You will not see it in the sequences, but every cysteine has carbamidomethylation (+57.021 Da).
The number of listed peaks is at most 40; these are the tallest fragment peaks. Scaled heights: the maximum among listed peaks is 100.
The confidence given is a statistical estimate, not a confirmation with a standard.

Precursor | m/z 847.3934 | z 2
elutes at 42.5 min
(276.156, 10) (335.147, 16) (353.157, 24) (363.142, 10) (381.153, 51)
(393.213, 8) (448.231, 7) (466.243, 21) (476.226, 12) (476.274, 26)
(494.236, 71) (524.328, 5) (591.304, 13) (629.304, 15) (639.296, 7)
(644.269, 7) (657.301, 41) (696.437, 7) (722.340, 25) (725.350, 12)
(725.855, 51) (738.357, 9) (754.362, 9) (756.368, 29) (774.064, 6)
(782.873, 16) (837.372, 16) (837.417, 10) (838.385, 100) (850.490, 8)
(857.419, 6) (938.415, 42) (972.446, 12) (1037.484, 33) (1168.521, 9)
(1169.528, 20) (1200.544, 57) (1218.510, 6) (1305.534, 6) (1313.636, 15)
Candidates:
1. EGGHIYVTDMDSIEK (0.99)
Elemental formula: C72H112N18O27S | Calculated mass: 1692.7665 Da | Error: +3.4 ppm | Explained intensity: 87% | Backbone bonds with an ion: 13 of 14 | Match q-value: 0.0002 | Cleavage: one end was not made by the enzyme
Peak labels:
m/z 276.156: y2
m/z 353.157: a4
m/z 363.142: b4-18
m/z 381.153: b4
m/z 466.243: a5
m/z 476.226: b5-18
m/z 476.274: y4
m/z 494.236: b5
m/z 591.304: y5
m/z 629.304: a6
m/z 639.296: b6-18
m/z 644.269: b12-18^2
m/z 657.301: b6
m/z 722.340: y6
m/z 725.855: y12^2
m/z 738.357: b7-18
m/z 754.362: y13^2
m/z 756.368: b7
m/z 782.873: y14^2
m/z 837.372: y7
m/z 838.385: p-18^2
m/z 857.419: b8
m/z 938.415: y8
m/z 972.446: b9
m/z 1037.484: y9
m/z 1200.544: y10
m/z 1218.510: b11
m/z 1305.534: b12
m/z 1313.636: y11

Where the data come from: The sample derives from Adineta vaga. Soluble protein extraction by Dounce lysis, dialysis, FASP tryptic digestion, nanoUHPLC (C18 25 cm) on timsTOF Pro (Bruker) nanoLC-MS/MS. The sample: material: whole animal soluble protein extract. The digestion used trypsin. What were the spectra measured on? timsTOF Pro.